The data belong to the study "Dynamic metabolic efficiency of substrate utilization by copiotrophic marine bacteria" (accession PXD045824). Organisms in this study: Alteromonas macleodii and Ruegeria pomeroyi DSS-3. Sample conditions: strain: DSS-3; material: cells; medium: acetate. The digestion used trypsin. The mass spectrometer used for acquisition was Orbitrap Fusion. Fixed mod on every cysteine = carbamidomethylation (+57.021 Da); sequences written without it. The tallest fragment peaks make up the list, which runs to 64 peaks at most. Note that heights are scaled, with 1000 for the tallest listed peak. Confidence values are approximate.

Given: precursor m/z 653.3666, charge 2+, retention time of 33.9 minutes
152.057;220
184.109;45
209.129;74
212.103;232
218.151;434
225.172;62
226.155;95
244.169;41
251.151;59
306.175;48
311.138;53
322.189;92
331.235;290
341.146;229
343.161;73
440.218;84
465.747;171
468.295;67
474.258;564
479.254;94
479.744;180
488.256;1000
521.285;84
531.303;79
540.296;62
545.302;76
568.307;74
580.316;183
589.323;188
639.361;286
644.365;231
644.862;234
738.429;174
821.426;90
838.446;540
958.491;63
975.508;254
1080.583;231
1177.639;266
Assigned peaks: 218.151: y2, 331.235: y3, 468.295: y4, 639.361: y6, 738.429: y7, 1080.583: y10, 1177.639: y11, 589.323: y11^2, 226.155: b2, 568.307: b5, 838.446: b8, 975.508: b9, 488.256: b9^2, 580.316: b11^2, 209.129: b2-17, 322.189: b3-18, 821.426: b8-17, 479.254: b9-18^2, 479.744: b9-17^2, 644.365: prec-18^2, 644.862: prec-17^2, 184.109: int PN-28, 212.103: int PN, 251.151: int HI, 341.146: int PNE, 343.161: int NEV, 440.218: int PNEV
Proposed sequence: KPNEVVGNHIAK (prob. 99%)
PTMs: none | Chemical formula: C57H96N18O17 | Theoretical neutral mass: 1304.7201 Da | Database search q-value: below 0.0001 | Source protein: ATPase AAA-type core domain-containing protein (SPO3323, Q5LN89) | Position in protein: 274-285